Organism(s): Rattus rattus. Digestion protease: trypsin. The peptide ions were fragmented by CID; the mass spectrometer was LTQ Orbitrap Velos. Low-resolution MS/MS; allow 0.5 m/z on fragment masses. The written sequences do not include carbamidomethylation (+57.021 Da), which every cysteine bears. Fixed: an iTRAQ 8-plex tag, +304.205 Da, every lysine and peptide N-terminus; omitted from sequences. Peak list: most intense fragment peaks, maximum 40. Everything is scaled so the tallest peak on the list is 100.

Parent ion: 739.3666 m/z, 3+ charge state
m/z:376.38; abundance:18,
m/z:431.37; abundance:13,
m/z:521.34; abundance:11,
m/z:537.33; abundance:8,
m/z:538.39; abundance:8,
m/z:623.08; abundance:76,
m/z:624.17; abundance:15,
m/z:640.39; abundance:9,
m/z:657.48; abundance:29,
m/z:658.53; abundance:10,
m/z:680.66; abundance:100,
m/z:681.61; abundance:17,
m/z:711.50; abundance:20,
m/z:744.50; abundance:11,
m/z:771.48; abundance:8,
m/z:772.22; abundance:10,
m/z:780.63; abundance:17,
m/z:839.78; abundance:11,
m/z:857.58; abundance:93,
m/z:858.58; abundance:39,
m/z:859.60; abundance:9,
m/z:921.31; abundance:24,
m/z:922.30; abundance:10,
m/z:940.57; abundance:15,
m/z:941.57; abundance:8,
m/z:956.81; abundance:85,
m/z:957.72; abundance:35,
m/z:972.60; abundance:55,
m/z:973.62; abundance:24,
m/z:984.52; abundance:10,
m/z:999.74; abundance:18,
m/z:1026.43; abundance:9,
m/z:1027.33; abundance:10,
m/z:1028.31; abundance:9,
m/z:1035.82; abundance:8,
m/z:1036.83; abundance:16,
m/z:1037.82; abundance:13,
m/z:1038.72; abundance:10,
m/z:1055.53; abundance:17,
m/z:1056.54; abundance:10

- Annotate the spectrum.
  - y3+ +QQR, 431.37
- y5+ +PE, 657.48
- y6+ +S, 744.50
- y7+ +L, 857.58
- y8+ +D, 972.60
- y14++, 839.78
- y15++ +Y, 921.31
- b1+ +A, 376.38
- b8++, 623.08
- b9++ +D, 680.66
- b11++ +LS, 780.63
- b11-H2O++, 771.48
- b3+ or y5-NH3+, 640.39
- y5+ isotope, 658.53
- y7+ isotope, 858.58
- y8+ isotope, 973.62

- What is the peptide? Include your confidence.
  AYTGREFDDLSPEQQR
Confidence: firm, 99%

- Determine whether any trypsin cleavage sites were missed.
  1, namely after R5.

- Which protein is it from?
  Sarcoplasmic/endoplasmic reticulum calcium ATPase 3 (Atp2a3, P18596, Rattus norvegicus), residues 652 to 667.

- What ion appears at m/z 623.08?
  The ion at m/z 623.08 is b8++, corresponding to the first 8 residues (AYTGREFD), charge 2+.